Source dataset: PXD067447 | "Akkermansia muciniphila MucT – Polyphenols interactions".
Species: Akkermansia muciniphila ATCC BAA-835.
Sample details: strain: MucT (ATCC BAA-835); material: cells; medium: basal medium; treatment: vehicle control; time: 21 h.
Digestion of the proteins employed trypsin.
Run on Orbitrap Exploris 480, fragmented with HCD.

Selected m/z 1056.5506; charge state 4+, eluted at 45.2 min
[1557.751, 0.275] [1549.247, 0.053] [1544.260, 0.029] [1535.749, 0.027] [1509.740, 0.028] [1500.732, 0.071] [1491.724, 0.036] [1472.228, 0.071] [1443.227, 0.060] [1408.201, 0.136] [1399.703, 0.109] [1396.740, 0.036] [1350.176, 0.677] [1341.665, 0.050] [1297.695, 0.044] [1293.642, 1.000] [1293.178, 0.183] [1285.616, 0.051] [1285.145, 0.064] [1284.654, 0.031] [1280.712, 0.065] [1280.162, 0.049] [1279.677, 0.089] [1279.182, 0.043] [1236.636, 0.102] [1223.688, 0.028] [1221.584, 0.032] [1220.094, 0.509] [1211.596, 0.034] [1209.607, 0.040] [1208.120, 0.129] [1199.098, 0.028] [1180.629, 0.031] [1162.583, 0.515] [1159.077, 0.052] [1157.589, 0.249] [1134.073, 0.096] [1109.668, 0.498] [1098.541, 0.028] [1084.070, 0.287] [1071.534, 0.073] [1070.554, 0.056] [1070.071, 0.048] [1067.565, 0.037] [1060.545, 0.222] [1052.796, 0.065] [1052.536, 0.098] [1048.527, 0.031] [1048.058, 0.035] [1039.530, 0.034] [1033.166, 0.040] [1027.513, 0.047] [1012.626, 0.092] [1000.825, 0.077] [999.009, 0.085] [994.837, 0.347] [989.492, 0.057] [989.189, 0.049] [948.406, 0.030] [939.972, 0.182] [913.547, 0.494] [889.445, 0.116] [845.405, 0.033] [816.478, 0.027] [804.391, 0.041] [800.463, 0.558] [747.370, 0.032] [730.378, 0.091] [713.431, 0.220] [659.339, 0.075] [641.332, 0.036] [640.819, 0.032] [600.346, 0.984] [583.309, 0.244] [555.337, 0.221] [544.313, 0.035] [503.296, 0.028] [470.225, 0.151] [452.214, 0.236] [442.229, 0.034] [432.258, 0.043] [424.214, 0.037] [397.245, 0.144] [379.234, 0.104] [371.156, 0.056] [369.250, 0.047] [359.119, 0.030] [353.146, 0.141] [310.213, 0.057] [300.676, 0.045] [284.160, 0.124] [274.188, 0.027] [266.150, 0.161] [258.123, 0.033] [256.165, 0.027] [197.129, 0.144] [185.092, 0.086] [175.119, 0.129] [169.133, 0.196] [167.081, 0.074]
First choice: AWAGERPVSILTDDETVRGIFTGIDDQGNPVLSLPAGTVR (prob. 99%)
Modified residues: none
Calculated monoisotopic mass: 4222.1658 Da
Precursor error: +1.8 ppm
Bond coverage: 24 of 39
Protein match: biotin--[biotin carboxyl-carrier protein] ligase (Amuc_0205, B2UMA0)
Taxon: Akkermansia muciniphila
Order not fixed by the main ion series: A1-W2, A3-I10, T12-D13, D14-R18, G37-T38
Labelled peaks:
mz,ion
169.133,internal PV-CO
175.119,y1
197.129,internal PV
258.123,b2
266.150,internal PVS-H2O
274.188,y2
284.160,internal PVS
300.676,y6^2
310.213,internal PVL
359.119,internal DDQ
397.245,internal PVSI
432.258,y4
503.296,y5
555.337,y11^2
583.309,y6-NH3
600.346,y6
713.431,y7
747.370,b14-H2O^2
800.463,y8
913.547,y9
999.009,b18^2
1000.825,b28^3
1012.626,y10
1027.513,b19^2
1067.565,b10
1084.070,b20^2
1109.668,y11
1157.589,b21^2
1180.629,b11
1199.098,b22-H2O^2
1208.120,b22^2
1236.636,b23^2
1280.712,y13
1284.654,b24-NH3^2
1285.145,b24-NH3^2 M+1
1293.178,b24^2
1341.665,b25-H2O^2
1396.740,b13
1399.703,b26-NH3^2
1408.201,b26^2
1472.228,b27^2
1491.724,b28-H2O^2
1500.732,b28^2
1549.247,b29-NH3^2
1557.751,b29^2
Probable co-eluting peptide: ADPSVLFDGFQLTGLNNVSYREVEQVDR (3+, m/z 1056.87): b4 371.156, b5 470.225, b7 730.378, b8 845.405